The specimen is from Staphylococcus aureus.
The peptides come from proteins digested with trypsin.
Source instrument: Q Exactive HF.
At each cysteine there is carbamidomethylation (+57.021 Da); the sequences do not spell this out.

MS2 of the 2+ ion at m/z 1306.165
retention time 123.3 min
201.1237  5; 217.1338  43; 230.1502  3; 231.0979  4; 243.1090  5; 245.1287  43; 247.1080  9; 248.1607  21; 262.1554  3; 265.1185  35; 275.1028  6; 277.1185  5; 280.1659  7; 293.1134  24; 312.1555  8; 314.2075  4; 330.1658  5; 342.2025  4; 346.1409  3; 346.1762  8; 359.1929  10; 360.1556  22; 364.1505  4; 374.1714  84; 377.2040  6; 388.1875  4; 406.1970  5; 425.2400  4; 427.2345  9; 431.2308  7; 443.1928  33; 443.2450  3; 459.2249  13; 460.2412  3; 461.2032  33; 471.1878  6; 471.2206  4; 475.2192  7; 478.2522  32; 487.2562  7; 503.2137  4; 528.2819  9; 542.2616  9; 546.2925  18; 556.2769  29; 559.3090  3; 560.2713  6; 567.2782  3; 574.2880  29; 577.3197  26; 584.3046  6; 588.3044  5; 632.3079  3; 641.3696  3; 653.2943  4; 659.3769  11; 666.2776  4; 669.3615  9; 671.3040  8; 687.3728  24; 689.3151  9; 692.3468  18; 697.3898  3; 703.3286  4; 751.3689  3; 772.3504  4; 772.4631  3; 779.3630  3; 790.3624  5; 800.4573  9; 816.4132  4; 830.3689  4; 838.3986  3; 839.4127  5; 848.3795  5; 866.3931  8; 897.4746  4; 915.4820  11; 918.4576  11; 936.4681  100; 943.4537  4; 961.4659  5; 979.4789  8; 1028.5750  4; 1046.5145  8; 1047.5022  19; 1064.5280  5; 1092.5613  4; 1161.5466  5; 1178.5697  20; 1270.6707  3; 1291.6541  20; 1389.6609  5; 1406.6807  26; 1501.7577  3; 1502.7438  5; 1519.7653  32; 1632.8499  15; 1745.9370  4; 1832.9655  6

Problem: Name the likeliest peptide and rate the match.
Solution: EYLPFESLILDLNQPFDVTETK, 99%

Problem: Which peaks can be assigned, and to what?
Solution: 248.1607: y2; 377.2040: y3; 478.2522: y4; 577.3197: y5; 692.3468: y6; 839.4127: y7; 936.4681: y8; 1064.5280: y9; 1178.5697: y10; 1291.6541: y11; 1406.6807: y12; 1519.7653: y13; 1632.8499: y14; 1745.9370: y15; 1832.9655: y16; 293.1134: b2; 406.1970: b3; 779.3630: b6; 866.3931: b7; 979.4789: b8; 1092.5613: b9; 230.1502: y2-H2O; 359.1929: y3-H2O; 460.2412: y4-H2O; 559.3090: y5-H2O; 918.4576: y8-H2O; 1046.5145: y9-H2O; 1047.5022: y9-NH3; 1161.5466: y10-NH3; 1389.6609: y12-NH3; 1501.7577: y13-H2O; 1502.7438: y13-NH3; 275.1028: b2-H2O; 388.1875: b3-H2O; 632.3079: b5-H2O; 848.3795: b7-H2O; 961.4659: b8-H2O; 265.1185: a2; 751.3689: a6; 838.3986: a7; 201.1237: int(SL); 217.1338: int(PF-CO); 231.0979: int(TE); 243.1090: int(NQ); 245.1287: int(PF); 277.1185: int(FE); 312.1555: int(ESL-H2O); 314.2075: int(SLI); 330.1658: int(ESL); 342.2025: int(ILD); 346.1409: int(FES-H2O); 360.1556: int(PFD); 364.1505: int(FES); 374.1714: int(PFE); 459.2249: int(PFDV); 461.2032: int(PFES); 471.2206: int(DLNQ); 487.2562: int(LPFE); 560.2713: int(PFDVT); 574.2880: int(PFESL); 687.3728: int(PFESLI); 689.3151: int(PFDVTE)

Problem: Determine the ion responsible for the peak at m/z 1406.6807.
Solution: The ion at m/z 1406.6807 is y12, corresponding to the last 12 residues (DLNQPFDVTETK), charge 1+.

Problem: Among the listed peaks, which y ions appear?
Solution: y2, y3, y4, y5, y6, y7, y8, y9, y10, y11, y12, y13, y14, y15 and y16.

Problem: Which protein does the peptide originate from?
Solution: Small ribosomal subunit protein uS9 (rpsI, P66645), residues 37 to 58.

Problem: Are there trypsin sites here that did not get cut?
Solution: None were missed.